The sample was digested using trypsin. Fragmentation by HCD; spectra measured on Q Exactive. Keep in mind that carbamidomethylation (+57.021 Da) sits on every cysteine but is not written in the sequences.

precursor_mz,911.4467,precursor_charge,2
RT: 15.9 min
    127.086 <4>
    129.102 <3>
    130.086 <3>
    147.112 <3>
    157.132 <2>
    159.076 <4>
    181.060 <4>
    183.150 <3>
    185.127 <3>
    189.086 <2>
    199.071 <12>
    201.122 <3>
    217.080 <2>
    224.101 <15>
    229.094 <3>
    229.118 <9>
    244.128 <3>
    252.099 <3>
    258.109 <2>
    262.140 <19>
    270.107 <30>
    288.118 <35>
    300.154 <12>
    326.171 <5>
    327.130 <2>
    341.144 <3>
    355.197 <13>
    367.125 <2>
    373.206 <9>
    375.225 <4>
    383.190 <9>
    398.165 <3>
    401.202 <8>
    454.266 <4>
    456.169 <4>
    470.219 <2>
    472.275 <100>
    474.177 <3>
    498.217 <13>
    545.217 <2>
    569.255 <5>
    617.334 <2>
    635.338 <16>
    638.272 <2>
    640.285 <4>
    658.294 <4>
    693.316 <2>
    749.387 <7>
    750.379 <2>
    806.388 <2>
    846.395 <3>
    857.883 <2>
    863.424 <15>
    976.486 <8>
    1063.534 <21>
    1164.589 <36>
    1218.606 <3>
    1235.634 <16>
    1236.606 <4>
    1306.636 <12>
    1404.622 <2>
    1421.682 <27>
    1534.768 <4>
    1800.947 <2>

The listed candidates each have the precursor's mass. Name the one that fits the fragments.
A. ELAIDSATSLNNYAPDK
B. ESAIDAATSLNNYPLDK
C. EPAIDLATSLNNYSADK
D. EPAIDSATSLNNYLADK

B

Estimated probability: 0.99
Peaks accounted for: 472.275 y(4), 1164.589 y(10), 288.118 b(3), 270.107 b(3)-H2O, 1421.682 y(13), 1063.534 y(9), 262.140 y(2), 635.338 y(5), 1235.634 y(11), 863.424 y(7), 498.217 b(5)-H2O, 199.071 b(2)-H2O, 300.154 internal AID, 229.118 internal ID, 383.190 b(4)-H2O, 373.206 a(4), 401.202 b(4), 749.387 y(6), 326.171 internal PLD, 569.255 b(6)-H2O, 640.285 b(7)-H2O, 658.294 b(7), 375.225 y(3), 159.076 internal SA, 454.266 y(4)-H2O, 1534.768 y(14), 147.112 y(1), 244.128 y(2)-H2O, 185.127 internal AI, 129.102 y(1)-H2O, 201.122 internal SL, 229.094 internal NN, 130.086 y(1)-NH3, 846.395 b(9), 1218.606 y(11)-NH3, 157.132 internal AI-CO, 217.080 b(2), 258.109 internal DAA, 189.086 a(2), 617.334 y(5)-H2O